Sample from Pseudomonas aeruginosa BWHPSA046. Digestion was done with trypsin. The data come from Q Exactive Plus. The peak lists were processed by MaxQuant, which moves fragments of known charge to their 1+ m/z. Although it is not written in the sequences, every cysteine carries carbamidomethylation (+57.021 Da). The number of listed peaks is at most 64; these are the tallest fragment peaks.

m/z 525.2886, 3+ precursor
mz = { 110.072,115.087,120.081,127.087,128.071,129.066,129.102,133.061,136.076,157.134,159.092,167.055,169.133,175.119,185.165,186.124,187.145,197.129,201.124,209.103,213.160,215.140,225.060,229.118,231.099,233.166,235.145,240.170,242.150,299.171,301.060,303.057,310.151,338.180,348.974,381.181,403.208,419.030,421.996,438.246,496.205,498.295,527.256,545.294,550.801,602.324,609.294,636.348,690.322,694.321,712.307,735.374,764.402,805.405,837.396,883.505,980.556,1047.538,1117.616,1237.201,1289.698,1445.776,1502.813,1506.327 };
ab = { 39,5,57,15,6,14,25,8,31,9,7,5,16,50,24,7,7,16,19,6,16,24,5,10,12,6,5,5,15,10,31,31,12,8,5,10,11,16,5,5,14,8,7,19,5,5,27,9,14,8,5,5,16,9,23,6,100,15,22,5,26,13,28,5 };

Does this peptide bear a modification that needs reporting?
None.

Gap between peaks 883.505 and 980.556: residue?
gap=97.051; residue=proline (P); residue mass=97.053

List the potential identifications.
AGGVTAHPYGLYLVR
Estimated confidence: confident

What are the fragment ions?
110.072 (imm. H), 129.066 (b2), 136.076 (imm. Y), 175.119 (y1), 310.151 (int. TAH), 550.801 (y9-NH3²⁺), 636.348 (y11-H2O²⁺), 883.505 (y7), 980.556 (y8), 1117.616 (y9), 1289.698 (y11), 1502.813 (y14)

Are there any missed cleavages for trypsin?
Zero missed sites.

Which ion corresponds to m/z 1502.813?
The ion at m/z 1502.813 is y14, corresponding to the last 14 residues (GGVTAHPYGLYLVR), charge 1+.

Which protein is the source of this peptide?
tRNA pseudouridine synthase A (truA, O87016), residues 244 to 258.